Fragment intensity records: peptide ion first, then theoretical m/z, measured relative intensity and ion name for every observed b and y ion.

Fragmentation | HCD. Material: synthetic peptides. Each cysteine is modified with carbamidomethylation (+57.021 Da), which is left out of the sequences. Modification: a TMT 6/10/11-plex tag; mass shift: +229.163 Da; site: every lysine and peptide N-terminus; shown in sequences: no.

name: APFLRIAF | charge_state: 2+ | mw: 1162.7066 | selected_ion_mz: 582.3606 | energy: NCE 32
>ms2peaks
166.0863; 16 "y1"
237.1234; 7 "y2"
301.2073; 51 "b1"
407.7605; 37 "b5(2+)"
432.2605; 2 "y7(2+)"
464.3025; 7 "b6(2+)"
499.8211; 46 "b7(2+)"
506.3085; 2 "y4"
545.3285; 28 "b3"
619.3926; 3 "y5"
658.4125; 12 "b4"
766.4610; 3 "y6"
863.5138; 100 "y7"
998.6348; 3 "b7"

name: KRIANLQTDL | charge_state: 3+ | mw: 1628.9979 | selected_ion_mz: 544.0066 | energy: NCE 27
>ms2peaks
132.1019; 29 "y1"
247.1288; 50 "y2"
348.1765; 25 "y3"
521.3503; 8 "b5(2+)"
577.8923; 21 "b6(2+)"
641.9216; 100 "b7(2+)"
692.4454; 46 "b8(2+)"
749.9589; 75 "b9(2+)"

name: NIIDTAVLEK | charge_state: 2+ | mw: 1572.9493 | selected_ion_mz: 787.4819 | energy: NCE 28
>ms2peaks
344.2131; 42 "b1"
376.2757; 64 "y1"
457.2972; 65 "b2"
505.3183; 29 "y2"
570.3813; 43 "b3"
618.4024; 41 "y3"
685.4082; 100 "b4"
717.4708; 26 "y4"
857.4930; 24 "b6"
889.5556; 71 "y6"
956.5614; 23 "b7"
1004.5825; 27 "y7"
1069.6455; 14 "b8"
1117.6666; 28 "y8"
1198.6881; 14 "b9"
1230.7506; 11 "y9"

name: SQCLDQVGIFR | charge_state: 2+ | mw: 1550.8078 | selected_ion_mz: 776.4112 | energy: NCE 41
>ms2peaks
175.1190; 75 "y1"
317.2022; 36 "b1"
322.1874; 17 "y2"
435.2714; 5 "y3"
445.2608; 35 "b2"
492.2929; 19 "y4"
591.3613; 15 "y5"
605.2914; 55 "b3"
718.3755; 24 "b4"
719.4199; 98 "y6"
833.4025; 100 "b5"
947.5309; 10 "y8"
961.4611; 51 "b6"
1060.5294; 11 "b7"
1107.5615; 11 "y9"
1117.5509; 21 "b8"
1235.6201; 5 "y10"

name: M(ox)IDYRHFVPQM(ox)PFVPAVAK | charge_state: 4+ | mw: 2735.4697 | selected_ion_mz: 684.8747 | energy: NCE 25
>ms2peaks
273.6943; 1 "y3(2+)"
357.7392; 64 "y5(2+)"
376.2757; 8 "y1"
407.2734; 3 "y6(2+)"
447.3128; 21 "y2"
511.6009; 4 "b10(3+)"
529.3340; 1 "y8(2+)"
546.3813; 15 "y3"
560.6127; 29 "b11(3+)"
592.9636; 3 "b12(3+)"
604.8078; 2 "b7(2+)"
605.3166; 7 "b3"
617.4184; 8 "y4"
641.9865; 28 "b13(3+)"
654.3420; 33 "b8(2+)"
675.0092; 14 "b14(3+)"
714.4711; 100 "y5"
731.0392; 2 "b16(3+)"
766.8977; 10 "b10(2+)"
813.5396; 6 "y6"
840.4154; 40 "b11(2+)"
962.4760; 16 "b13(2+)"
1012.0102; 53 "b14(2+)"
1057.6608; 2 "y8"
1096.0552; 2 "b16(2+)"
1307.6768; 2 "b8"

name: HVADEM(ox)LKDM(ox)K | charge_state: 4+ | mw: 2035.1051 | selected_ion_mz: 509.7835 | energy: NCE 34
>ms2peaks
184.1182; 7 "b1(2+)"
233.6524; 33 "b2(2+)"
262.1592; 3 "y2(2+)"
269.1710; 30 "b3(2+)"
319.6727; 6 "y3(2+)"
326.6844; 94 "b4(2+)"
367.2291; 100 "b1"
370.2315; 7 "y5(3+)"
376.2757; 30 "y1"
391.2057; 77 "b5(2+)"
419.2433; 6 "y6(3+)"
462.2575; 1 "y7(3+)"
464.7234; 65 "b6(2+)"
466.2975; 89 "b2"
466.9320; 15 "b8(3+)"
498.3016; 76 "y4(2+)"
505.2744; 20 "b9(3+)"
521.2654; 2 "b7(2+)"
537.3347; 21 "b3"
554.8436; 49 "y5(2+)"
628.3613; 13 "y6(2+)"
638.3381; 19 "y3"
652.3616; 25 "b4"
692.8826; 6 "y7(2+)"
699.8944; 3 "b8(2+)"
750.3961; 11 "y8(2+)"
781.4042; 11 "b5"
785.9147; 3 "y9(2+)"
928.4396; 4 "b6"

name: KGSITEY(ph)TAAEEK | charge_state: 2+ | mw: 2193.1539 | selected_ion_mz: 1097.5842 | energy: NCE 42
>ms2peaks
376.2757; 100 "y1"
505.3183; 66 "y2"
537.8316; 15 "b6(2+)"
587.4281; 91 "b1"
634.3609; 42 "y3"
644.4496; 24 "b2"
705.3980; 39 "y4"
709.8703; 5 "b8(2+)"
731.4816; 49 "b3"
776.4351; 19 "y5"
844.5657; 30 "b4"
877.4828; 17 "y6"
945.6133; 15 "b5"
1074.6559; 28 "b6"
1120.5125; 5 "y7"
1317.6855; 6 "b7"
1350.6028; 5 "y9"
1418.7333; 4 "b8"
1560.8075; 5 "b10"
1607.7404; 4 "y12"

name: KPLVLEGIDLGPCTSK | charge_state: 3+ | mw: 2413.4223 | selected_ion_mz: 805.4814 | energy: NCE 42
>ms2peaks
294.2177; 17 "b1(2+)"
342.7441; 6 "b2(2+)"
362.6967; 3 "y4(2+)"
376.2757; 55 "y1"
399.2861; 71 "b3(2+)"
411.2231; 13 "y5(2+)"
439.7338; 1 "y6(2+)"
448.8203; 100 "b4(2+)"
463.3078; 60 "y2"
496.2758; 1 "y7(2+)"
505.3623; 53 "b5(2+)"
564.3555; 64 "y3"
569.8837; 62 "b6(2+)"
587.4281; 84 "b1"
598.3943; 78 "b7(2+)"
654.9364; 9 "b8(2+)"
684.4809; 4 "b2"
712.4499; 62 "b9(2+)"
724.3861; 37 "y4"
768.9919; 2 "b10(2+)"
797.5649; 20 "b3"
821.4388; 43 "y5"
878.4603; 48 "y6"
896.6334; 23 "b4"
991.5444; 13 "y7"
1009.7174; 8 "b5"
1106.5713; 12 "y8"
1138.7600; 7 "b6"
1195.7815; 11 "b7"
1276.6769; 3 "y10"
1308.8655; 2 "b8"
1423.8925; 8 "b9"

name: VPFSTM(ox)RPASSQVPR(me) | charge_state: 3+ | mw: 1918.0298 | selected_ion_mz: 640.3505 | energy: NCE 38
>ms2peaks
189.1346; 17 "y1"
286.1874; 11 "y2"
329.2386; 100 "b1"
385.2558; 3 "y3"
426.2914; 2 "b2"
428.2378; 9 "y8(2+)"
506.2883; 8 "y9(2+)"
513.3143; 3 "y4"
532.7916; 5 "b7(2+)"
573.3598; 10 "b3"
600.3464; 13 "y5"
630.3299; 2 "y11(2+)"
660.3918; 9 "b4"
687.3784; 12 "y6"
703.8686; 2 "b11(2+)"
747.3801; 1 "y13(2+)"
758.4155; 5 "y7"
761.4395; 6 "b5"
767.8979; 13 "b12(2+)"
795.9065; 17 "y14(2+)"
817.4321; 5 "b13(2+)"
855.4683; 50 "y8"

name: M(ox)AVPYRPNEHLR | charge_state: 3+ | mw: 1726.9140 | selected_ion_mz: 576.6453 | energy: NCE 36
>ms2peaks
175.1190; 100 "y1"
288.2030; 7 "y2"
377.2056; 6 "b1"
383.2037; 19 "y6(2+)"
425.2619; 25 "y3"
448.2427; 11 "b2"
461.2543; 3 "y7(2+)"
482.2678; 4 "b6(2+)"
547.3112; 24 "b3"
554.3045; 7 "y4"
591.3123; 22 "y9(2+)"
640.8466; 13 "y10(2+)"
652.3370; 18 "b9(2+)"
668.3475; 9 "y5"
676.3651; 64 "y11(2+)"
720.8664; 18 "b10(2+)"
765.4002; 76 "y6"
777.4084; 7 "b11(2+)"

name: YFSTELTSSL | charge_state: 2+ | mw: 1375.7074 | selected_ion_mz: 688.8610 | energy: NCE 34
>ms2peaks
132.1019; 7 "y1"
219.1339; 25 "y2"
306.1660; 4 "y3"
393.2336; 6 "b1"
407.2137; 2 "y4"
540.3019; 6 "b2"
627.3340; 10 "b3"
728.3817; 16 "b4"
857.4243; 100 "b5"
970.5083; 37 "b6"
1071.5560; 13 "b7"
1158.5880; 3 "b8"

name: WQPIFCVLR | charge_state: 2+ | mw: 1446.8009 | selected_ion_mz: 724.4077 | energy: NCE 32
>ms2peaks
175.1190; 41 "y1"
288.2030; 4 "y2"
387.2714; 3 "y3"
416.2495; 54 "b1"
544.3081; 77 "b2"
547.3021; 5 "y4"
641.3608; 2 "b3"
694.3705; 8 "y5"
754.4449; 23 "b4"
807.4545; 4 "y6"
901.5134; 19 "b5"
904.5073; 100 "y7"
1032.5659; 57 "y8"
1061.5439; 19 "b6"
1160.6124; 18 "b7"
1273.6964; 19 "b8"

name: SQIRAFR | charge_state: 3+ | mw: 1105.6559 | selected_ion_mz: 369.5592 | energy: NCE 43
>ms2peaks
175.1190; 100 "y1"
275.1664; 4 "y4(2+)"
317.2022; 73 "b1"
322.1874; 29 "y2"
331.7085; 7 "y5(2+)"
357.7266; 28 "b4(2+)"
393.2245; 66 "y3"
395.7378; 5 "y6(2+)"
445.2608; 79 "b2"
558.3448; 12 "b3"

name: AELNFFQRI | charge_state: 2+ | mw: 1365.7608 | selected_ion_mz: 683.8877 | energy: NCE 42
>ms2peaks
132.1019; 2 "y1"
288.2030; 8 "y2"
301.2073; 25 "b1"
416.2616; 5 "y3"
430.2499; 53 "b2"
543.3340; 30 "b3"
563.3300; 5 "y4"
618.3403; 5 "b8(2+)"
657.3769; 100 "b4"
710.3984; 5 "y5"
804.4453; 43 "b5"
824.4413; 15 "y6"
937.5254; 10 "y7"
951.5137; 11 "b6"
1066.5680; 5 "y8"
1079.5723; 7 "b7"